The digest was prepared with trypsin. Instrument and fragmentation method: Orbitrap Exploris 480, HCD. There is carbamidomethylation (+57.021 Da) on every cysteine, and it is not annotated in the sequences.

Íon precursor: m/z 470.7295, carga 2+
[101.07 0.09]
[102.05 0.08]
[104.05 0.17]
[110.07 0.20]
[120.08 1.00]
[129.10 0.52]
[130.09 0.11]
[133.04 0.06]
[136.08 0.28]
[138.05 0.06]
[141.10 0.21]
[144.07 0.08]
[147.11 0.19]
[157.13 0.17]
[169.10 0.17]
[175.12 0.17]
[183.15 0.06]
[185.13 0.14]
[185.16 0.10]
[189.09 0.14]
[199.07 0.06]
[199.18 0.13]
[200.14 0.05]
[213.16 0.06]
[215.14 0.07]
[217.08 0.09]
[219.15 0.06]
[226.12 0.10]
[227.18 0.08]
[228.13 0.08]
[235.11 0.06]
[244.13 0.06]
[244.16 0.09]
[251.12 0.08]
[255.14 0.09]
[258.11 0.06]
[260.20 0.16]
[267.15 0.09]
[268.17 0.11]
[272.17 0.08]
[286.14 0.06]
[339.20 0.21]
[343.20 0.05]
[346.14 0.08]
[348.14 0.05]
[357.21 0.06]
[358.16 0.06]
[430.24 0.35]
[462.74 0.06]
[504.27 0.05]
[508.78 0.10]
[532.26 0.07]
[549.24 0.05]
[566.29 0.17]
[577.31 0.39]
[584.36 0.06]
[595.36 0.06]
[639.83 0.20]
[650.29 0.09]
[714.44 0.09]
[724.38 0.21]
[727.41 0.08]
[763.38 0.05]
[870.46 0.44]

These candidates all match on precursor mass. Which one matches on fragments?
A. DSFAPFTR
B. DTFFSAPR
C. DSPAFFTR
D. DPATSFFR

Option B: DTFFSAPR.

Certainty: 0.99
Peaks accounted for:
175.12  y1
272.17  y2
430.24  y4
577.31  y5
724.38  y6
217.08  b2
255.14  y2-NH3
199.07  b2-H2O
346.14  b3-H2O
189.09  a2
120.08  immonium F